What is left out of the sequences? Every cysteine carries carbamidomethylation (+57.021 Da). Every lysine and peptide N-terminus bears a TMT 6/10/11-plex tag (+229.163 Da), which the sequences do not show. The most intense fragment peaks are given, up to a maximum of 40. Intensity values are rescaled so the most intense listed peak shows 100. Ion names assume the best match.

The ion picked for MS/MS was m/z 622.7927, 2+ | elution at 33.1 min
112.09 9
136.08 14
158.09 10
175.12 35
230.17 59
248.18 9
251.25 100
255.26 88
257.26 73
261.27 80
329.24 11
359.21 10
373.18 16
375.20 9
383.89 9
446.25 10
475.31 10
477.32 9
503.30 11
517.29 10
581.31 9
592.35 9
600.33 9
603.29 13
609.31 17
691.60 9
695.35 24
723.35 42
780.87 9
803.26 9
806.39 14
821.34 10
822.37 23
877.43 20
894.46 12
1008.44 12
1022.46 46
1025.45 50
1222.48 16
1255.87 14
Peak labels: 175.12: y1, 375.20: y3, 359.21: b1, 446.25: b2, 609.31: b3, 723.35: b4, 158.09: y1-NH3, 822.37: y7-CH4SO, 806.39: b5-CH4SO, 877.43: b6-CH4SO, 581.31: a3, 695.35: a4, 112.09: imm. R-NH3, 136.08: imm. Y, 230.17: intact tag
Rank 1: ESYNM[Oxidation]AER
Confidence: 98%
Also possible: none in contention
PTMs: oxidation on M5
Calculated monoisotopic mass: 1243.5706 Da
Error: +0.2 ppm
Backbone bonds with an ion: 6 of 7
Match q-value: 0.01
Residues the ladder does not order: A6-E7

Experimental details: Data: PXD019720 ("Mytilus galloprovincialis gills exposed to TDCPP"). Species sampled: Mytilus galloprovincialis. Protease for the digest: trypsin. The measurements were made on LTQ Orbitrap Elite.